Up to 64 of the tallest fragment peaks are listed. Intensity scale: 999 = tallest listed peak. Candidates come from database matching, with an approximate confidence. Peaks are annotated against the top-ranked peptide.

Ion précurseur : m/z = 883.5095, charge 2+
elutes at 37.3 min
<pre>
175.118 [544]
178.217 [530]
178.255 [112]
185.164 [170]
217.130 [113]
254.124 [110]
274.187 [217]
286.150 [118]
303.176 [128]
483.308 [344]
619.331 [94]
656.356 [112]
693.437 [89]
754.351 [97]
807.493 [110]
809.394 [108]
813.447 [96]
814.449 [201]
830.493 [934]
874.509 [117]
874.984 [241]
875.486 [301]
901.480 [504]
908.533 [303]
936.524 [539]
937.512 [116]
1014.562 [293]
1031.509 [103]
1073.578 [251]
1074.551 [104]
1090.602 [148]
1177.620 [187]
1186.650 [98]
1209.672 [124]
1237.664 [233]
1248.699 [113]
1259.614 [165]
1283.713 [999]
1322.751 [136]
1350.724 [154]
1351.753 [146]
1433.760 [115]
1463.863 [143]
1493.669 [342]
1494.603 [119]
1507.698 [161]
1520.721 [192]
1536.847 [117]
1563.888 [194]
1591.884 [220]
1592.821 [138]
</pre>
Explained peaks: 175.118: y(1), 303.176: y(2), 830.493: y(7), 1073.578: y(9), 1186.650: y(10), 1283.713: y(11), 483.308: b(4), 693.437: b(6), 807.493: b(7), 936.524: b(8), 1090.602: b(10), 1237.664: b(11), 619.331: b(11)++, 1463.863: b(13), 1591.884: b(14), 286.150: y(2)-NH3, 813.447: y(7)-NH3, 1536.847: y(13)-NH3, 185.164: a(2), 908.533: a(8), 1209.672: a(11), 1563.888: a(14), 874.509: prec-H2O++, 874.984: prec-NH3++, 875.486: prec-NH3++ iso1
Potential peptides:
1) IVNRPINEPGFLLQR (99%)
Modified residues: none
Formula: C80H132N24O21
Precursor error: +2.6 ppm
Bonds covered: 9 of 14
Termini: one end was not made by the enzyme

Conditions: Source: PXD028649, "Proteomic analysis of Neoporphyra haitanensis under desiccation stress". The analysed material came from Pyropia haitanensis. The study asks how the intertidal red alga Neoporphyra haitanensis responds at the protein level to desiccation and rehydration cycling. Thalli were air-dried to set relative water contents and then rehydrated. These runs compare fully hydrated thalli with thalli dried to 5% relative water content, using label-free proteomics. Experimental condition: material: thalli; treatment: desiccation to 5% relative water content. Digestion: trypsin. Spectra from Orbitrap Fusion Lumos, fragmentation method HCD.